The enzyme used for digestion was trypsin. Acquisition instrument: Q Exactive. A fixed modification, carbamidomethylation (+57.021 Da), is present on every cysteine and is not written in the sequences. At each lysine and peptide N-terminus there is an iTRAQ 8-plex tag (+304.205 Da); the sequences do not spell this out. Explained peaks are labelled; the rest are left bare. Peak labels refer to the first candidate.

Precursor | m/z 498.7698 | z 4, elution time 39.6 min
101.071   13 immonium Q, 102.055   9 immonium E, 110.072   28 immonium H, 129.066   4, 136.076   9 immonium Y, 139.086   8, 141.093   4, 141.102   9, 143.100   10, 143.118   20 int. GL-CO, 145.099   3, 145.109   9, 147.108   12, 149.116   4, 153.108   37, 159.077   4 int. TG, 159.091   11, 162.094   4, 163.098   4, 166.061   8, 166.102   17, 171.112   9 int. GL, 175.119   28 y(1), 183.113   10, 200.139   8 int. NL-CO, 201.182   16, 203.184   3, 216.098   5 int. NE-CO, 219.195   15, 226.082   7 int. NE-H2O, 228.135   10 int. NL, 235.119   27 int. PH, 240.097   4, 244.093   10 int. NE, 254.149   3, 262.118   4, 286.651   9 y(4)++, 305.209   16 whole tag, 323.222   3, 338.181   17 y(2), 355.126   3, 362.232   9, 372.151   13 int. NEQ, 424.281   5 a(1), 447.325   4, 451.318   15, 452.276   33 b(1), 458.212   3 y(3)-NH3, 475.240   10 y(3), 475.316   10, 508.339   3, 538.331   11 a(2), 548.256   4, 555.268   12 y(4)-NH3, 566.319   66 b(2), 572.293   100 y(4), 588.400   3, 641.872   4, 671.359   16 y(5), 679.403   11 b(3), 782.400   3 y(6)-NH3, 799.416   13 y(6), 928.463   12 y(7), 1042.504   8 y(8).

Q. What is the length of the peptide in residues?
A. Its length is 14 residues.

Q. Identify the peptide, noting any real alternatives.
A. {"FNLTGLNEQVPHYR": "99%"}

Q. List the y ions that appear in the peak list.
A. y1, y2, y3, y4, y5, y6, y7 and y8.

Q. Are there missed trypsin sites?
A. Count: 0.

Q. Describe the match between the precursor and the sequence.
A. Referenced to the computed m/z of 498.7706, the error is -1.5 ppm.